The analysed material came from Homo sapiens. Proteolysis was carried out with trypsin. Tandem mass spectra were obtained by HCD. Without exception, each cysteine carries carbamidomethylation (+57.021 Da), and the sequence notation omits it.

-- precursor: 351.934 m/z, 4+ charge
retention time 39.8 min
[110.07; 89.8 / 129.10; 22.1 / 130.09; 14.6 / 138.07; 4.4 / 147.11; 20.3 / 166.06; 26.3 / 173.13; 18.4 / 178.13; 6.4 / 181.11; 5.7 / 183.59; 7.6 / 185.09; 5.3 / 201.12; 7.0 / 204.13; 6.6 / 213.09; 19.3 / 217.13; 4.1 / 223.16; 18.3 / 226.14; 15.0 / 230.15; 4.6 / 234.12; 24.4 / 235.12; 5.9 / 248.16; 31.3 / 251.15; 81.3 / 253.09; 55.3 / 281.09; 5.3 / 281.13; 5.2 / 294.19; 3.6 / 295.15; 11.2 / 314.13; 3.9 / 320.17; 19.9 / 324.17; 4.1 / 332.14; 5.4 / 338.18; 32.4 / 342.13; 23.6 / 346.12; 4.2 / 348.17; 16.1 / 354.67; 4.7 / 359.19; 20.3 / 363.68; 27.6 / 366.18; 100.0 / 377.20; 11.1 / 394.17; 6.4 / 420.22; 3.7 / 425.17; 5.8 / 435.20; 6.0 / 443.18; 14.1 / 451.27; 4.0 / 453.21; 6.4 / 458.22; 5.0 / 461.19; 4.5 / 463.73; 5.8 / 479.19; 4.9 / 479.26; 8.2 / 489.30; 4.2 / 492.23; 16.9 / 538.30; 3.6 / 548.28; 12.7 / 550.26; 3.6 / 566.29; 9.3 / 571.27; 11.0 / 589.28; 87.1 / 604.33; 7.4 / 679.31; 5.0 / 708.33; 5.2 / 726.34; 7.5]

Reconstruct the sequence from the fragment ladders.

The precursor sits at m/z 351.934 with charge 4+, so the neutral mass is 1403.707 Da.

y series | from C-terminus | start H2O + H+ (19.018):
y1 147.11: +128.09 = K
y2 248.16: +101.05 = T
y3 377.20: +129.04 = E
y4 492.23: +115.03 = D
y5 589.28: +97.05 = P
y6 726.34: +137.06 = H
Step from the last y ion to MH+: 678.37 = a stretch that the mass alone does not identify

The b ions, taken from the N-terminus, build up from a proton (1.007):
b2 251.15: +250.14 = a gap (could be H + L/I, in either order)
b3 366.18: +115.03 = D
b4 479.26: +113.08 = L/I
b5 566.29: +87.03 = S

Across the two ladders, b 566.29 to the complement of y 726.34: 113.09 = L/I

Partial sequence: [250.14 Da]DLSLHPDETK. Read L as L or I.

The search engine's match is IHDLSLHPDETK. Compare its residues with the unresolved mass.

Gap 250.14 -> IH (250.143)
Whole peptide: calculated 1403.704 Da, measured 1403.707.

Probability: 0.99
Marked peaks:
m/z 147.11: y1
m/z 248.16: y2
m/z 377.20: y3
m/z 492.23: y4
m/z 589.28: y5
m/z 295.15: y5++
m/z 726.34: y6
m/z 363.68: y6++
m/z 420.22: y7++
m/z 463.73: y8++
m/z 251.15: b2
m/z 366.18: b3
m/z 183.59: b3++
m/z 479.26: b4
m/z 566.29: b5
m/z 129.10: y1-H2O
m/z 130.09: y1-NH3
m/z 230.15: y2-H2O
m/z 359.19: y3-H2O
m/z 571.27: y5-H2O
m/z 708.33: y6-H2O
m/z 354.67: y6-H2O++
m/z 348.17: b3-H2O
m/z 548.28: b5-H2O
m/z 223.16: a2
m/z 338.18: a3
m/z 451.27: a4
m/z 538.30: a5
m/z 173.13: int(LS-CO)
m/z 185.09: int(PD-CO)
m/z 201.12: int(LS)
m/z 213.09: int(PD)
m/z 235.12: int(HP)
m/z 253.09: int(HD)
m/z 342.13: int(PDE)
m/z 346.12: int(DET)
m/z 443.18: int(PDET)
m/z 453.21: int(HDLS)
m/z 479.19: int(HPDE)
m/z 110.07: imm. H